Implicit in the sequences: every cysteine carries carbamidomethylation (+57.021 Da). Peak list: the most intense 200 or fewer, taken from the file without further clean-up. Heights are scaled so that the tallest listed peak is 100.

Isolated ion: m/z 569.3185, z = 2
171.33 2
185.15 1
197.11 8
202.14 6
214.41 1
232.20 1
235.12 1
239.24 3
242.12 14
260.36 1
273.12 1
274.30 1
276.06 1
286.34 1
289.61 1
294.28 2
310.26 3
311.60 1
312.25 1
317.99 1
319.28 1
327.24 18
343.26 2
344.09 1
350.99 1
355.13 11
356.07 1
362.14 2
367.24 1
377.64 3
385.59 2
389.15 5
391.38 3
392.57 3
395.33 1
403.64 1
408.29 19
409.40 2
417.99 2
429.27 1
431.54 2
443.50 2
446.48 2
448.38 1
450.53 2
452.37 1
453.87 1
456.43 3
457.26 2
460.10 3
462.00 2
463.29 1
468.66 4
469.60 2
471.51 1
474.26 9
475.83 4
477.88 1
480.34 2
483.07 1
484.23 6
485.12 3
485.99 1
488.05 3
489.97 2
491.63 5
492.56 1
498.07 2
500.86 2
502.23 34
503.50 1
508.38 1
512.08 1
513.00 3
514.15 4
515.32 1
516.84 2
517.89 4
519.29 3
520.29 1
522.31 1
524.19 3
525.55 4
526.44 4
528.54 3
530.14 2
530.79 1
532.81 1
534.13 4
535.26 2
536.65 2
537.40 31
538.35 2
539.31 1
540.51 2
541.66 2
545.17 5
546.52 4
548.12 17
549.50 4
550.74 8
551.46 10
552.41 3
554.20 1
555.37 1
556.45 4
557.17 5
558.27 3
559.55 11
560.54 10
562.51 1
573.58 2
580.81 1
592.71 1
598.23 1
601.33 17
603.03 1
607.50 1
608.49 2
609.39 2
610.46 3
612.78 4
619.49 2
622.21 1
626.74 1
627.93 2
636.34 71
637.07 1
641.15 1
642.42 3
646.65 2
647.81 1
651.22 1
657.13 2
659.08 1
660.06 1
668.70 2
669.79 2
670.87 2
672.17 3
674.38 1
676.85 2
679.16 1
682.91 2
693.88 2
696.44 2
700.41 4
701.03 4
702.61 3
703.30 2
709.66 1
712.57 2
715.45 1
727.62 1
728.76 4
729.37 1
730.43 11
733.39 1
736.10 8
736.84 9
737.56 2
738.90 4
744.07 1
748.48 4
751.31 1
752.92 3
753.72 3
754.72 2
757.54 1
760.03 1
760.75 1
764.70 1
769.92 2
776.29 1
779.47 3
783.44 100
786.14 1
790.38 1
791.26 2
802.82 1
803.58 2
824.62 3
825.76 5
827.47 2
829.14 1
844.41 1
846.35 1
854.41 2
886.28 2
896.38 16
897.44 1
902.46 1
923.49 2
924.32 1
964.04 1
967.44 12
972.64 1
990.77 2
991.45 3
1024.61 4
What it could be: {"LGALFVENFK": 0.99}
Modifications: none
Formula: C55H84N12O14
Explained intensity: 47%
Bond coverage: 8 of 9
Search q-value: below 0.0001
Order not fixed by the main ion series: N8-F9
Identified fragments: 242.12 [b3] | 327.24 [a4] | 355.13 [b4] | 356.07 [b4 iso1] | 408.29 [y3] | 409.40 [y3 iso1] | 474.26 [a5] | 502.23 [b5] | 537.40 [y4] | 538.35 [y4 iso1] | 601.33 [b6] | 636.34 [y5] | 730.43 [b7] | 783.44 [y6] | 896.38 [y7] | 897.44 [y7 iso1] | 967.44 [y8] | 991.45 [b9] | 1024.61 [y9]

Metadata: The sample derives from Verticillium longisporum. Experimental condition: strain: Vl43; material: culture supernatant (exoproteome); medium: simulated xylem medium; time: 4 days in test medium after 4 days pre-culture. Proteins were proteolysed with trypsin. Instrument: LTQ Orbitrap Velos (fragmentation by CID). Expect fragment mass errors of up to 0.5 m/z.